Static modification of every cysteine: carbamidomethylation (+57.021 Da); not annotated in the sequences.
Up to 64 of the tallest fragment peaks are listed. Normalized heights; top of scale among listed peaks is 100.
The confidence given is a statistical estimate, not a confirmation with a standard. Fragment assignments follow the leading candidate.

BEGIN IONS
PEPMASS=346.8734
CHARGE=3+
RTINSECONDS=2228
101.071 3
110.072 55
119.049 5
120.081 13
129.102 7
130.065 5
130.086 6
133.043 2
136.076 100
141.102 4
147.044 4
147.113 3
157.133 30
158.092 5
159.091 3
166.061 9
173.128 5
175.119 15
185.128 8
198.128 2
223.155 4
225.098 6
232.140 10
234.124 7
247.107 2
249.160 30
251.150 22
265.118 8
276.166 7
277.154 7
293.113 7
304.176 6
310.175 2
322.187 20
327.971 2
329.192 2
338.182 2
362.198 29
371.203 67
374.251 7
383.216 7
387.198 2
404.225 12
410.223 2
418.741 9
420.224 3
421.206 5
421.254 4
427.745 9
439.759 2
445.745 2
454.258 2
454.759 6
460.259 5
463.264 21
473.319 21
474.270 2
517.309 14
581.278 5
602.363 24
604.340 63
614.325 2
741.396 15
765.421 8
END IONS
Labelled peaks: 175.12 y1 +R, 276.17 y2 +T, 404.23 y3 +Q, 517.31 y4 +I, 604.34 y5 +S, 741.40 y6 +H, 371.20 y6 2+, 427.75 y7 2+ +L, 463.26 y8 2+ +A, 185.13 b2 +LA, 158.09 y1-NH3, 387.20 y3-NH3, 362.20 y6-H2O 2+, 418.74 y7-H2O 2+, 454.26 y8-H2O 2+, 157.13 a2, 223.16 internal LH-CO, 225.10 internal HS, 251.15 internal LH, 322.19 internal ALH, 338.18 internal LHS, 101.07 immonium Q, 110.07 immonium H
Putative peptide: LALHSIQTR (99%)
PTMs: none; Precursor mass error: +0.2 ppm; Backbone bonds with an ion: 8 of 8; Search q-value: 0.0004; Protein match: Lipocalin/cytosolic fatty-acid binding domain-containing protein (LOC106993568, A0A5F8A9F4); Organism: Macaca mulatta; Residues the ladder does not order: none

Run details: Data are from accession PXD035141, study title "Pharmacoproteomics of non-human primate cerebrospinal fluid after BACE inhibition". The biological material was derived from Macaca mulatta. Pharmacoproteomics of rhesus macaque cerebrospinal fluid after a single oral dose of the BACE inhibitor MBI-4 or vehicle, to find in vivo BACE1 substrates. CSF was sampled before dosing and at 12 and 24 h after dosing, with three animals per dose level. Recorded for this sample: material: cerebrospinal fluid. The protein sample was treated with trypsin for digestion. The instrument in this experiment was Q Exactive; ions were fragmented by HCD.